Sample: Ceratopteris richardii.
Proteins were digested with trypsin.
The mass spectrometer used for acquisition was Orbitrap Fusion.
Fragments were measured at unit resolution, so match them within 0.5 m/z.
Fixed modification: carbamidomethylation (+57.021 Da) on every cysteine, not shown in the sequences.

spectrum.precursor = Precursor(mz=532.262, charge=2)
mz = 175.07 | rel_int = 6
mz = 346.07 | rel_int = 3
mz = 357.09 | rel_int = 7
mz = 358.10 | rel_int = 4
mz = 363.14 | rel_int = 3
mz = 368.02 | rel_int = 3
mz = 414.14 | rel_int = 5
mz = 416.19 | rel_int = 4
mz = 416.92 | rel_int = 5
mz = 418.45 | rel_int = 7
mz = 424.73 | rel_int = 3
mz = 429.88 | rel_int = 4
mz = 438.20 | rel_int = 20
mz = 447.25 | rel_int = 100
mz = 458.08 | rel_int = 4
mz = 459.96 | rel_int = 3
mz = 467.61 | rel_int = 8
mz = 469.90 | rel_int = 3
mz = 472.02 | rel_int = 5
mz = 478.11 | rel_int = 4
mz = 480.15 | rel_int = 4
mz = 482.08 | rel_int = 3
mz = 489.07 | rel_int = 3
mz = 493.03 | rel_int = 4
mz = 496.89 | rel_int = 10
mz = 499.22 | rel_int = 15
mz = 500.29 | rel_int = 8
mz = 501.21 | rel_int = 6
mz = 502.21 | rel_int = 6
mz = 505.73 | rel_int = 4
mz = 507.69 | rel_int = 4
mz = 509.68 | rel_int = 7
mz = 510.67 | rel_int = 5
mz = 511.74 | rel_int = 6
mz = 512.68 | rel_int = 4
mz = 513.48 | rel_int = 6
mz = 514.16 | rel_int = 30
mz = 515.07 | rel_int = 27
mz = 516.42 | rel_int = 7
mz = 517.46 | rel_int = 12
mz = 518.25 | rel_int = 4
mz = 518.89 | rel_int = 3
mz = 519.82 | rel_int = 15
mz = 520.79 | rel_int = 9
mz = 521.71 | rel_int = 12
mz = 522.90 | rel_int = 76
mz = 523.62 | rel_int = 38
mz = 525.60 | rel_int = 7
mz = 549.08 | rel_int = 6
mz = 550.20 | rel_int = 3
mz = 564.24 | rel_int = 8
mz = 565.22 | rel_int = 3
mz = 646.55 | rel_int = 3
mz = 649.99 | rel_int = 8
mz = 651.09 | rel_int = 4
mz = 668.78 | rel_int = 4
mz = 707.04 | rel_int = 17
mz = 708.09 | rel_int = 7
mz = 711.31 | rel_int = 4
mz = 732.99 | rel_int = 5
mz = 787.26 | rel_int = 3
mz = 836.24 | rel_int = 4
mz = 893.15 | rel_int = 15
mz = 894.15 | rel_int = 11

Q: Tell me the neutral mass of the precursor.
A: First m/z − 1.00728, then × 2: 1062.509 Da.

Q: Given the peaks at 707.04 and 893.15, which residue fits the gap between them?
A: Taking the difference yields 186.11, in agreement with tryptophan (W), residue mass 186.08.

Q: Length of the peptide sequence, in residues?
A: The peptide is 10 residues long.

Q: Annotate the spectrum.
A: 175.07 y1; 357.09 b3; 363.14 y3; 414.14 b4; 438.20 y8-H2O++; 447.25 y8++; 496.89 b5-H2O or y9++; 522.90 p-H2O++; 549.08 y5; 649.99 y6; 651.09 y6 iso1; 707.04 y7; 708.09 y7 iso1; 893.15 y8

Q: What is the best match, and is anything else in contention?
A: AVWGTDASTR, 99%